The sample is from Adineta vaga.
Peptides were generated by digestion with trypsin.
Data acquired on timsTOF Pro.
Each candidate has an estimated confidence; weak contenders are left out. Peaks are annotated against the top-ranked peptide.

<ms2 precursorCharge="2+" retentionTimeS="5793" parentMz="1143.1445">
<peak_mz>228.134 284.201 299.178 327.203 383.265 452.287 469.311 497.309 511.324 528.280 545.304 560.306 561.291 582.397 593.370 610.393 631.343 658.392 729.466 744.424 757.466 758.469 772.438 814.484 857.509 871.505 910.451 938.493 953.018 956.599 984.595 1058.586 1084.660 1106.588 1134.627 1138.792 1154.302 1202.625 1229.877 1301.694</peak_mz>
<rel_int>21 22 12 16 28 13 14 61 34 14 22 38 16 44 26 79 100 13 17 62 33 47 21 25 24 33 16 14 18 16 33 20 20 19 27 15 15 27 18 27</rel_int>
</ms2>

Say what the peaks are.
560.306 is y5; 631.343 is y6; 744.424 is y7; 857.509 is y8; 1202.625 is y11; 1301.694 is y12; 284.201 is b3; 383.265 is b4; 497.309 is b5; 610.393 is b6; 757.466 is b7; 814.484 is b8; 871.505 is b9; 984.595 is b10; 593.370 is b6-NH3; 582.397 is a6; 729.466 is a7; 956.599 is a10; 1134.627 is precursor-NH3(2+); 228.134 is int NI; 327.203 is int LVN

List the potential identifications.
AVLVNIFGGIVNC(cam)AIIANGIEK [99%]

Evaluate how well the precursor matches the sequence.
Computed m/z 1143.1379, giving +5.7 ppm error.

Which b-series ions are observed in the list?
b3, b4, b5, b6, b7, b8, b9 and b10.

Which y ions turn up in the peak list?
y5, y6, y7, y8, y11 and y12.